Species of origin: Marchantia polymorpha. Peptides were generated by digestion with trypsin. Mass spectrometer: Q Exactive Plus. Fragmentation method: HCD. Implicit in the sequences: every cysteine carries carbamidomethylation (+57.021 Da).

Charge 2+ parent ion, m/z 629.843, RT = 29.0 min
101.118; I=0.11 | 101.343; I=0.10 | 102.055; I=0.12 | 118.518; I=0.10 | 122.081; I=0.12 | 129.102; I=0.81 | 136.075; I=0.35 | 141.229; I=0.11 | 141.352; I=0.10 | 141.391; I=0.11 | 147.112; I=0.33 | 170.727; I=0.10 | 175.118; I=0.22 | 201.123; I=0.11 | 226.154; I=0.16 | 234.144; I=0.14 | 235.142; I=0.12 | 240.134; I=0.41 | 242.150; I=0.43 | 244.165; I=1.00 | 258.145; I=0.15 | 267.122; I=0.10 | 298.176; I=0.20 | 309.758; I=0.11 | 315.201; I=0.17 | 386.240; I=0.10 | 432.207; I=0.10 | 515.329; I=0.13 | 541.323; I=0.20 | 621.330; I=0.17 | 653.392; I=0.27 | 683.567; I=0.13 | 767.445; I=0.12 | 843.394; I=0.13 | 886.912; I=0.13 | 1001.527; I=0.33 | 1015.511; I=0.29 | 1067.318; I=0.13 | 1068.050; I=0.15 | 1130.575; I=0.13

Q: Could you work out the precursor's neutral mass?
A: In daltons, 1257.671, from (m/z − 1.00728) × 2.

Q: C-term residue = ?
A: K (lysine).

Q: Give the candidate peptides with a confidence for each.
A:
#1 KEYANPAVAAPK, very strong

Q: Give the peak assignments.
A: [(244.165, "y2"), (129.102, "y1-H2O"), (242.150, "internal AVA"), (240.134, "b2-H2O"), (136.075, "imm(Y)"), (147.112, "y1"), (1001.527, "y10"), (1015.511, "b10"), (653.392, "y7"), (298.176, "y3-NH3"), (621.330, "p-NH3²⁺"), (315.201, "y3"), (226.154, "y2-H2O"), (258.145, "b2"), (1130.575, "y11"), (767.445, "y8"), (102.055, "imm(E)"), (386.240, "y4")]

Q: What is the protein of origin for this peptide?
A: EF-hand domain-containing protein (AXG93_4295s1310, A0A176WDH7), residues 122 to 133 (other genes whose proteins hold it: 1).

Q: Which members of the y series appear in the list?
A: y1, y2, y3, y4, y7, y8, y10 and y11.

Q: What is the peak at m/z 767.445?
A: The annotation at m/z 767.445 is y8, which stands for the last 8 residues (NPAVAAPK), charge 1+.

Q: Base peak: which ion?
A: The peak at m/z 244.165 comes from y2, that is, the last 2 residues (PK), charge 1+.